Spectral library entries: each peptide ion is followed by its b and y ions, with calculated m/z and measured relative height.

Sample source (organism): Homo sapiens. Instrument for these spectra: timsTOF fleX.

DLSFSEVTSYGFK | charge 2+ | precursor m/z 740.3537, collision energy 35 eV
801.414  58 [y7]
879.409  27 [b8]
930.457  27 [y8]
1017.489  91 [y9]
1164.557  100 [y10]
1251.589  29 [y11]

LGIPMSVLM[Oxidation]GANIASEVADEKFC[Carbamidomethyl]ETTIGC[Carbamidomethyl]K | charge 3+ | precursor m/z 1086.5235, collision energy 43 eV
744.329  52 [y12^2]
958.510  34 [b9]
972.938  46 [y17^2]
1086.501  100 [y19^2]
1086.569  57 [b11]
1225.592  93 [b23^2]

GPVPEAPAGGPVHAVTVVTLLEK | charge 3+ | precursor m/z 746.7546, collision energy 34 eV
902.556  45 [y8]
944.531  45 [y19^2]
993.057  100 [y20^2]
1001.624  11 [y9]
1042.591  29 [y21^2]

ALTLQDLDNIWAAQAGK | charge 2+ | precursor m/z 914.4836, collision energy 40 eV
958.510  38 [y9]
984.500  58 [b9]
1073.537  55 [y10]
1097.584  16 [b10]
1301.648  100 [y12]

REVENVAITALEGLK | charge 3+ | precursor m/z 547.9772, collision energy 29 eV
727.373  19 [b6]
731.430  17 [y7]
743.412  53 [y14^2]
798.410  100 [b7]
844.514  38 [y8]
911.495  40 [b8]
915.551  95 [y9]
1014.619  97 [y10]

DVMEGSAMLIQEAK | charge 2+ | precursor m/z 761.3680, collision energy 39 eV
832.460  17 [y7]
903.497  15 [y8]
990.529  100 [y9]
1047.485  18 [b10]
1047.550  74 [y10]
1176.593  79 [y11]

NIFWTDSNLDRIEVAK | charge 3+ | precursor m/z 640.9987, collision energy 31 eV
681.826  94 [b11^2]
830.473  19 [y7]
847.431  100 [y14^2]
852.423  100 [b14^2]
943.557  52 [y8]

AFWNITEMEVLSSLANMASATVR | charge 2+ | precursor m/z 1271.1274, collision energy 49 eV
849.425  55 [y8]
920.462  66 [y9]
993.450  98 [b8]
1033.546  94 [y10]
1120.578  49 [y11]
1122.492  100 [b9]
1207.610  64 [y12]
1221.561  83 [b10]